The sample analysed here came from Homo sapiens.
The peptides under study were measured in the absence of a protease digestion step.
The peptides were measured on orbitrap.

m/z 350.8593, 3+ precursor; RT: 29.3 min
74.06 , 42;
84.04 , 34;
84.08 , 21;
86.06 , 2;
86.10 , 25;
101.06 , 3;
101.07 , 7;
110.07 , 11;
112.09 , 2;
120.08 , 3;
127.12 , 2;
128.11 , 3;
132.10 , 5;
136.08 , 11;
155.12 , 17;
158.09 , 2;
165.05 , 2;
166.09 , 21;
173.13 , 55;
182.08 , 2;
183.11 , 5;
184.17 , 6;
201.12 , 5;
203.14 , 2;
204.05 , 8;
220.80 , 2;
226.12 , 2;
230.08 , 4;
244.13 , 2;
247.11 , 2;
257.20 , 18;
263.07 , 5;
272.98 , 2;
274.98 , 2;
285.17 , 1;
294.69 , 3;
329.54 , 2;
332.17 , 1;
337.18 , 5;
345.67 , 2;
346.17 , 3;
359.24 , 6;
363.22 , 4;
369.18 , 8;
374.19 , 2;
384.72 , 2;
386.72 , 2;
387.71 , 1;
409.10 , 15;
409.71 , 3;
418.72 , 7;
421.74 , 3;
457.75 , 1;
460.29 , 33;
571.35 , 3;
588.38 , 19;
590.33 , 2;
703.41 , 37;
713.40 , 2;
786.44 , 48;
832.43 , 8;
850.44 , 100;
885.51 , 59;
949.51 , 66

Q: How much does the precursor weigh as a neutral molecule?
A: With 1.00728 as the proton mass, (m/z − 1.00728) × 3 = 1049.556 Da.

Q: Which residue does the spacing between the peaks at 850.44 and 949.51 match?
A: Subtraction gives 99.07, which matches the residue mass of valine (V) (99.07).

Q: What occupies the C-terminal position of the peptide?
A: Leucine or isoleucine, written L/I.

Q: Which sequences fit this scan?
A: TVM[Oxidation]DKTRAL
P(correct): 99%
Competing matches: -

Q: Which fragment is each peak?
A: y7 (850.44) | y8 (949.51) | y8-CH4SO (885.51) | a2 (173.13) | y7-CH4SO (786.44) | a1 (74.06) | y6 (703.41) | y4 (460.29) | Imm-L/I (86.10) | Imm-K-NH3 (84.08) | y5 (588.38) | y7-H2O (832.43) | y3 (359.24) | y1 (132.10) | int. M[Oxidation]D (263.07) | b2-H2O (183.11) | b2 (201.12) | y5++ (294.69) | y5-NH3 (571.35) | Imm-R-NH3 (112.09) | int. DK (244.13) | int. VM[Oxidation] (247.11) | y2 (203.14)